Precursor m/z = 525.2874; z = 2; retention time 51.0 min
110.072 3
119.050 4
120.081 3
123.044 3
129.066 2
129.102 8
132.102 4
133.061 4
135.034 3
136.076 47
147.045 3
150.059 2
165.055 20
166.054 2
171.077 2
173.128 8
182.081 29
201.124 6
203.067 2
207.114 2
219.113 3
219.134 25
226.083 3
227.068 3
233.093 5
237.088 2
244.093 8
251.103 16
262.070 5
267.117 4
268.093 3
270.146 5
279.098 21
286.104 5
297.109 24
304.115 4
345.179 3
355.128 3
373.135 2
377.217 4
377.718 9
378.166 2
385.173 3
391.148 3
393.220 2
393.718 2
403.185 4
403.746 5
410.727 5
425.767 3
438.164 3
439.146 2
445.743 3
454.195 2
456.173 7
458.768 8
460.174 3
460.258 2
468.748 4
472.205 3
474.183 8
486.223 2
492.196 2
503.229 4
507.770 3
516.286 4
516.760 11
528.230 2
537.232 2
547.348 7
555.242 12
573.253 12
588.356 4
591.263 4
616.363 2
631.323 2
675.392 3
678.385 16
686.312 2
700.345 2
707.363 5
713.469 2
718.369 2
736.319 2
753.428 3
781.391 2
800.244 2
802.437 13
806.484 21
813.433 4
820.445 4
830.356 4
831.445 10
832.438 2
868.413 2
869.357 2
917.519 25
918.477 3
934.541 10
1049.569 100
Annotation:
| m/z | ion |
|---|---|
| 132.102 | y1+ |
| 219.134 | y2+ |
| 547.348 | y5+ |
| 678.385 | y6+ |
| 806.484 | y7+ |
| 403.746 | y7++ |
| 934.541 | y8+ |
| 244.093 | b2+ |
| 503.229 | b4+ |
| 631.323 | b5+ |
| 718.369 | b6+ |
| 831.445 | b7+ |
| 918.477 | b8+ |
| 201.124 | y2-H2O+ |
| 917.519 | y8-NH3+ |
| 458.768 | y8-H2O++ |
| 226.083 | b2-H2O+ |
| 227.068 | b2-NH3+ |
| 700.345 | b6-H2O+ |
| 813.433 | b7-H2O+ |
| 516.286 | parent-H2O++ |
| 1049.569 | parent+ |
| 460.258 | MKSI internal |
Assignment: DQKMKSISL [99%]
Modifications: none | Theoretical neutral mass: 1048.5587 Da | Precursor error: +1.5 ppm | Backbone bonds with an ion: 8 of 8 | Residues the ladder does not order: none
Further peaks fit a co-eluting peptide: TSDSTVYDY, charge 2, m/z 525.72; its peaks: y1+ 182.081, y2+ 297.109, b3+ 304.115, b4+ 391.148, y3+ 460.174, b5+ 492.196, b6+ 591.263, b8+ 869.357

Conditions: Origin (species): Homo sapiens. Conditions of this sample: material: primary tumor tissue (colon); clinical group: colorectal adenocarcinoma; extract: HLA class I peptides (W6/32 immunoprecipitation). Prep note: protease digestion skipped. MS/MS acquired on Orbitrap Ascend.